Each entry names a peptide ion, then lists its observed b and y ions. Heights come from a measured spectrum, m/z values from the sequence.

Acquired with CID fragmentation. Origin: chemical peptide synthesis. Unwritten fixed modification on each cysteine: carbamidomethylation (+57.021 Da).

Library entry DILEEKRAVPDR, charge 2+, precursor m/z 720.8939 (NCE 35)
229.118 20 b2
342.202 30 b3
357.206 20 y6++
387.199 190 y3
421.254 230 y7++
471.245 30 b4
486.267 160 y4
527.798 20 b9++
550.296 40 y9++
557.304 150 y5
576.325 30 b10++
600.288 40 b5
606.838 180 y10++
633.838 60 b11++
663.380 719 y11++
713.405 430 y6
841.500 30 y7
884.484 80 b7
955.521 50 b8
1054.589 260 b9
1151.642 140 b10
1266.669 999 b11

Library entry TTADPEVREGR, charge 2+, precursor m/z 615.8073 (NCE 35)
232.140 60 y2
308.680 170 y5++
361.183 10 y3
389.167 10 b4
421.728 999 y7++
514.760 10 y9++
842.448 30 y7
999.474 50 b9

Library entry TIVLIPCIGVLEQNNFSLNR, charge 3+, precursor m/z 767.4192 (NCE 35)
289.162 20 y2
314.207 50 b3
375.698 10 y6++
402.246 20 y3
427.292 110 b4
432.720 20 y7++
489.278 140 y4
496.749 20 y8++
540.376 210 b5
561.270 30 y9++
617.812 40 y10++
636.346 180 y5
637.428 70 b6
667.347 70 y11++
695.857 110 y12++
750.389 200 y6
752.399 90 y13++
797.459 10 b7
864.432 50 y7
880.941 999 y15++
910.543 60 b8
937.483 130 y16++
967.565 40 b9
992.491 60 y8
994.025 70 y17++
1043.559 290 y18++
1066.633 30 b10
1100.101 20 y19++
1121.533 30 y9
1234.617 20 y10
1308.760 20 b12